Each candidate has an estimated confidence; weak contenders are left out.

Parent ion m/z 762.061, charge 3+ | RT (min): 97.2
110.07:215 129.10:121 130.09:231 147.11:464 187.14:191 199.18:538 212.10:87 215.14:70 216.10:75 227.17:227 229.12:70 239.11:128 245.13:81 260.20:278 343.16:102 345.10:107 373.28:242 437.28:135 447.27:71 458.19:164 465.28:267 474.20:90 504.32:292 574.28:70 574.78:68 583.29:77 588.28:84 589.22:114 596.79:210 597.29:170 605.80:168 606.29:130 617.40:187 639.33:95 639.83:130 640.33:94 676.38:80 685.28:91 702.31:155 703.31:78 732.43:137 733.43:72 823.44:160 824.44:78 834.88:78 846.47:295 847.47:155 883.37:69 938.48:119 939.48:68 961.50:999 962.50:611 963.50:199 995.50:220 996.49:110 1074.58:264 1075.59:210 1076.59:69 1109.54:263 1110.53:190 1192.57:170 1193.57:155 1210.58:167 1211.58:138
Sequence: IITHPNFNGNTLDNDIMLIK as its M+1 isotope
Assignment confidence: high
Elemental formula: C101H163N27O31S; Share of listed intensity explained: 65%; Bonds covered: 14 of 19
Annotation: {"110.07": "H immonium", "129.10": "y1-H2O", "130.09": "y1-NH3", "147.11": "y1", "187.14": "y3++", "199.18": "a2", "227.17": "b2", "260.20": "y2", "373.28": "y3", "437.28": "a4", "447.27": "b4-H2O", "465.28": "b4", "504.32": "y4", "588.28": "y10++", "596.79": "b11-NH3++ or b11-H2O++", "605.80": "b11++", "617.40": "y5", "676.38": "b6", "732.43": "y6", "733.43": "y6 M+1", "823.44": "b7", "824.44": "b7 M+1", "846.47": "y7", "847.47": "y7 M+1", "961.50": "y8", "962.50": "y8 M+1", "1074.58": "y9", "1075.59": "y9 M+1", "1192.57": "b11-NH3", "1193.57": "b11-NH3 M+1"}

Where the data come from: This sample is of Arabidopsis thaliana origin. Experimental condition: material: root culture anti-GFP immunoprecipitate; genotype: pMDS1-SHR (GFP negative control line). For digestion, trypsin was used. The mass spectrometer used for acquisition was Q Exactive. Fragment masses are of low resolution, good to about 0.5 m/z.